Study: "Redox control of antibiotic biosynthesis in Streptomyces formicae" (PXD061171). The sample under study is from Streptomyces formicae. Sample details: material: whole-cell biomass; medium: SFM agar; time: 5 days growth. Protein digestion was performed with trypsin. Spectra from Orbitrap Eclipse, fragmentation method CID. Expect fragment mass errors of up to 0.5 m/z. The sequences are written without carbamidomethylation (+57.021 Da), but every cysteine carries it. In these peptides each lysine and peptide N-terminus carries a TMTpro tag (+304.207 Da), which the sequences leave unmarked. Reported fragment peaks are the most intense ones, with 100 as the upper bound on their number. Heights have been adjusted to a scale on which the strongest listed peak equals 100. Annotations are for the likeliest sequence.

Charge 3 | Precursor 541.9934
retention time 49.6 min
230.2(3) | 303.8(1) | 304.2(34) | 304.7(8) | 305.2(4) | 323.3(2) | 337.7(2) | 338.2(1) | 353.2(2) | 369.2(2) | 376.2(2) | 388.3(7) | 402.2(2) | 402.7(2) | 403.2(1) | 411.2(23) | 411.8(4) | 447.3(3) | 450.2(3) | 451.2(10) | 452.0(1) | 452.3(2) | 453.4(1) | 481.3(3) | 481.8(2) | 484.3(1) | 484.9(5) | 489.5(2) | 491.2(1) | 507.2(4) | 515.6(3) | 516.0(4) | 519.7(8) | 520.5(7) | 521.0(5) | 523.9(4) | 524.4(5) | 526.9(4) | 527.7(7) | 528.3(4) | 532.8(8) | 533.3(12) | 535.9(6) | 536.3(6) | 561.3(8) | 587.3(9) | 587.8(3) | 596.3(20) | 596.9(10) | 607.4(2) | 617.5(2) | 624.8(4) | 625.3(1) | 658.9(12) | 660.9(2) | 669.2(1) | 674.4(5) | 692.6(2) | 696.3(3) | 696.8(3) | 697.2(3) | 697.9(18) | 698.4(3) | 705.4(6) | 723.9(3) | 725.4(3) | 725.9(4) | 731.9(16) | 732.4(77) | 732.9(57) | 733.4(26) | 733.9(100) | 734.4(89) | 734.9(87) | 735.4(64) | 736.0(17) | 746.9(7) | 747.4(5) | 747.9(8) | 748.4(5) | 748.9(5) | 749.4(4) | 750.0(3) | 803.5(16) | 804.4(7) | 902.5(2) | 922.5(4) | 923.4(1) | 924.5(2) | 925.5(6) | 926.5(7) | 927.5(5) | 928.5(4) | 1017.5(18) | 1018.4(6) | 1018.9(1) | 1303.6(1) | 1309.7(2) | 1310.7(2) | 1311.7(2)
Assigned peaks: 451.2 y1 +K, 607.4 y2 +R, 304.2 y2(2+), 411.2 y4(2+) +VD, 532.8 y6(2+) +IE, 376.2 b1 +A, 447.3 b2 +A, 561.3 b3 +N, 674.4 b4 +I, 803.5 b5 +E, 902.5 b6 +V, 1017.5 b7 +D, 587.3 b8(2+) +R, 705.4 y3-NH3, 533.3 a3, 804.4 b5 isotope, 1018.4 b7 isotope
Peptide call: AANIEVDRK (probable)
Modifications: only the fixed ones
Elemental formula: C58[13C]14H124N16[15N]4O21
Precursor error: -1.1 ppm
Share of listed intensity explained: 17%
Bond coverage: 8 of 8
Source protein: Large ribosomal subunit protein bL20 (rplT, A0A291Q4I2)
Position in protein: 85-93
Order taken from the database: none